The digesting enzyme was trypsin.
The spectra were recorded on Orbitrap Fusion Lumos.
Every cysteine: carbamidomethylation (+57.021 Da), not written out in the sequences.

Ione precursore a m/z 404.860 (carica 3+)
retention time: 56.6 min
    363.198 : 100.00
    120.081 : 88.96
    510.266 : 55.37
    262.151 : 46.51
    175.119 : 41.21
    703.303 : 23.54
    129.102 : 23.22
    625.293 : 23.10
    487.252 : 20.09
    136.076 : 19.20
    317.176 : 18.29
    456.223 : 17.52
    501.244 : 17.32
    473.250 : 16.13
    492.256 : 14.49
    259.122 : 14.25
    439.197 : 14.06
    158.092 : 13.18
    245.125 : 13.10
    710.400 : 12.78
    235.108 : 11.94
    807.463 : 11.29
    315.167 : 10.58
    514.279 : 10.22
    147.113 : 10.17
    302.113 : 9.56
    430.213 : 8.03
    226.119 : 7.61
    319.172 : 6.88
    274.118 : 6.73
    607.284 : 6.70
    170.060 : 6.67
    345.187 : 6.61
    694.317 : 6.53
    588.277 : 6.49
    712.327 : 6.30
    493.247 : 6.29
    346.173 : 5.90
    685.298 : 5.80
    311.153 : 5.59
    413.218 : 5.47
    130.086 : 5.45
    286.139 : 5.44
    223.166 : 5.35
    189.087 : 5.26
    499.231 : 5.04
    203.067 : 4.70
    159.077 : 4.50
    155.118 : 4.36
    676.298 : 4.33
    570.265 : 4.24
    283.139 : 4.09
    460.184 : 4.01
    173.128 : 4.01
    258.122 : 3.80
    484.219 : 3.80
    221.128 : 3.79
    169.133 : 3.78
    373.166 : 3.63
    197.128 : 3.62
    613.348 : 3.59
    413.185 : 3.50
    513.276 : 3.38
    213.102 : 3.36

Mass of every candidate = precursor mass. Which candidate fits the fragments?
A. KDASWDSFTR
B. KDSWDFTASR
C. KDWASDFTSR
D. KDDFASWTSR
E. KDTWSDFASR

It's C: KDWASDFTSR. A count of matched b and y ions gives 6 for A, 3 for B, 10 for C, 3 for D and 2 for E.

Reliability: 99%
Annotation: F immonium at 120.081, y1-NH3 at 158.092, internal AS at 159.077, y1 at 175.119, internal TS at 189.087, internal SD at 203.067, b2-H2O at 226.119, y2-NH3 at 245.125, internal WA at 258.122, y2 at 262.151, internal DW-CO at 274.118, internal DW at 302.113, y3-H2O at 345.187, y3-NH3 at 346.173, y3 at 363.198, b3-NH3 at 413.185, b3 at 430.213, internal DWAS at 460.184, a4 at 473.250, b4-NH3 at 484.219, y4-H2O at 492.256, b4 at 501.244, y4 at 510.266, b5-H2O at 570.265, b5 at 588.277, y5-H2O at 607.284, y5 at 625.293, b6-H2O at 685.298, y6-H2O at 694.317, b6 at 703.303, y6 at 712.327